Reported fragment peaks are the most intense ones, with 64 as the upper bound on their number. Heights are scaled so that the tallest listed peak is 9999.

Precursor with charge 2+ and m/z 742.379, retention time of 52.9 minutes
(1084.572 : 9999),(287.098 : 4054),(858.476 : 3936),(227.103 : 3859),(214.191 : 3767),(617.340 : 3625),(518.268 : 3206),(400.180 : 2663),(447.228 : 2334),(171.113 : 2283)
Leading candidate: LGGGDPEGAIVASQGR (probable, 90%)
Elemental formula: C61H102N20O23 | Theoretical neutral mass: 1482.7427 Da | Bonds covered: 6 of 15 | Precursor neutral mass: 1482.743 Da | Order not fixed by the main ion series: L1-G2, G3-D5, P6-E7, G8-I10, S13-R16
Ions assigned: b2 = 171.113; int. PE = 227.103; int. GGGD = 287.098; b5 = 400.180; y4 = 447.228; y5 = 518.268; y6 = 617.340; y9 = 858.476; y11 = 1084.572

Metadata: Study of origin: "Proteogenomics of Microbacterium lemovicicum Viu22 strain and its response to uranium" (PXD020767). Sampled organism(s): Microbacterium sp. LEw-1055. For digestion, trypsin was used. Measured on Q Exactive HF.